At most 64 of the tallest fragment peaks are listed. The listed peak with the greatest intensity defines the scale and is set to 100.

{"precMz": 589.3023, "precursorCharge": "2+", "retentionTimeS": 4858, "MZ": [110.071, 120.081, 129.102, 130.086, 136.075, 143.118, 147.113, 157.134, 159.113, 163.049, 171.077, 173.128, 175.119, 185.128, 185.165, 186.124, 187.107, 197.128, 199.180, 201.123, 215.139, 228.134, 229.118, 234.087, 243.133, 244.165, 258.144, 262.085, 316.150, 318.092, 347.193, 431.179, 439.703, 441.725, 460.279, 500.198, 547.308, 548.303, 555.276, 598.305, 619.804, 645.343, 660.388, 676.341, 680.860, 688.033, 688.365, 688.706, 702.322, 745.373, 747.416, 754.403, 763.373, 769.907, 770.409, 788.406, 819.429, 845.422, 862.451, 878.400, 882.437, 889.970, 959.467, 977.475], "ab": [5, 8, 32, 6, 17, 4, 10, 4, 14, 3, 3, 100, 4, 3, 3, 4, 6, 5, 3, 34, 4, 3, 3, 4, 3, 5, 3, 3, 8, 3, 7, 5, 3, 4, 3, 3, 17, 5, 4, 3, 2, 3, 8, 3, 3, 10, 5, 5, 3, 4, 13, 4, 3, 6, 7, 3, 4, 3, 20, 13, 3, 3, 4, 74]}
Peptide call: SLDDSISLAEK
Posterior probability: 99%
Calculated monoisotopic mass: 1176.5874 Da
Share of listed intensity explained: 64%
Backbone bonds with an ion: 8 of 10
From protein: Pyrimidine-nucleoside phosphorylase (ABID13_001051, A0AA41FHG0)
Measured neutral mass: 1176.590 Da
Peak labels:
y1+	147.11
y3+	347.19
y4+	460.28
y5+	547.31
y6+	660.39
y7+	747.42
y8+	862.45
y9+	977.48
b2+	201.12
b3+	316.15
b4+	431.18
y1-H2O+	129.10
y1-NH3+	130.09
y2-H2O+	258.14
y8-NH3+	845.42
y9-H2O+	959.47
b5-H2O+	500.20
a2+	173.13
internal LA-CO	157.13
internal LA	185.13
internal LD	229.12
internal DDS	318.09

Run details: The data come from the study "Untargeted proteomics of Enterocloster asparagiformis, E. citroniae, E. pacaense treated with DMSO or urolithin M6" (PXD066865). Conditions of this sample: material: cell lysate; treatment: vehicle (DMSO); time: 4 h. The peptides come from proteins digested with trypsin. Instrument used: Orbitrap Fusion.